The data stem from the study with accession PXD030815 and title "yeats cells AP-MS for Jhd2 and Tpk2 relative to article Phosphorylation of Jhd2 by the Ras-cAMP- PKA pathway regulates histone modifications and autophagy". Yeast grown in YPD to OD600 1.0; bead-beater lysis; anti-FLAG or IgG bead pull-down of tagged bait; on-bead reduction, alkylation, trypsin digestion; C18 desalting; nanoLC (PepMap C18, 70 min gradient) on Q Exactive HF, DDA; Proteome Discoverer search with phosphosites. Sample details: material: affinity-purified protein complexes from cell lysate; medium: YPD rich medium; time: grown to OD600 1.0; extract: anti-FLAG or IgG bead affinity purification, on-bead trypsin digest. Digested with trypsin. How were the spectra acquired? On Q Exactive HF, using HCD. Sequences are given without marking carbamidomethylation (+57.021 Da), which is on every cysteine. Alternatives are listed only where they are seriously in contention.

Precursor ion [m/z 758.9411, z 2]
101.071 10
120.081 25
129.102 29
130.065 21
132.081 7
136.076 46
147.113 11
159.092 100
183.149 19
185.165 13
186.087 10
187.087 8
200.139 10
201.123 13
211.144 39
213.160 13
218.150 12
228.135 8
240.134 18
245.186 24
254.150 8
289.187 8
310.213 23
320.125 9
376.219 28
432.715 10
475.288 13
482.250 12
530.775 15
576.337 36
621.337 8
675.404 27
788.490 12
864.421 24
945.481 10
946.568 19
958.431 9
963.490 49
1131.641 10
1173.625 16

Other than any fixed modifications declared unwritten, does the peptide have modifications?
The answer is no.

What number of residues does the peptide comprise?
The peptide has 13 residues.

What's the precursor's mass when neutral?
By the relation M = (m/z − 1.00728) × 2, M is 1515.868 Da.

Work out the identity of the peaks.
y2: 245.186
b5: 621.337
b7: 864.421
b7(2+): 432.715
b8: 963.490
b8(2+): 482.250
b9(2+): 530.775
b10: 1173.625
b8-H2O: 945.481
internal VPL: 310.213
Imm-Q: 101.071

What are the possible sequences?
ELIHQNEVPLVLL, high

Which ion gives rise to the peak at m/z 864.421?
The identity of the m/z 864.421 peak is b7: the first 7 residues (ELIHQNE), charge 1+.

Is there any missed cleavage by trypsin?
No.

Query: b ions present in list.
b5, b7, b8, b9 and b10.